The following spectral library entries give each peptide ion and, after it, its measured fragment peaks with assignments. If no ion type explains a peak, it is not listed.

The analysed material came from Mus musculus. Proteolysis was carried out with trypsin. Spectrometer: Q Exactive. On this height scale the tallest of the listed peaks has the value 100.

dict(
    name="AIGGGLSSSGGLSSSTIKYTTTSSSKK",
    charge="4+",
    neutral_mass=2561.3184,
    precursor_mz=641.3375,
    mz=[536.306,637.352,716.391,738.399,759.905,794.416,803.421,826.408,839.449,844.419,859.965,888.475,907.984,916.984,951.499,960.501,984.496,995.013,1002.511,1004.016,1038.530,1047.531,1130.605,1243.690,1344.739,1431.763,1518.802,1605.835],
    h=[5.4,8.0,12.6,14.1,28.2,11.2,77.9,8.0,23.5,7.9,19.1,25.0,9.1,79.0,11.8,67.7,12.0,13.1,73.9,66.8,19.9,100.0,58.8,22.0,18.4,18.7,14.9,26.5],
    ann=["y5","y6","y13(2+)","y7","y14(2+)","y15-18(2+)","y15(2+)","b11-18","y8","b11","y16(2+)","y17(2+)","y18-18(2+)","y18(2+)","y19-18(2+)","y19(2+)","y9-18","y20-18(2+)","y9","y20(2+)","y21-18(2+)","y21(2+)","y10","y11","y12","y13","y14","y15"]
)
Reliability: 0.99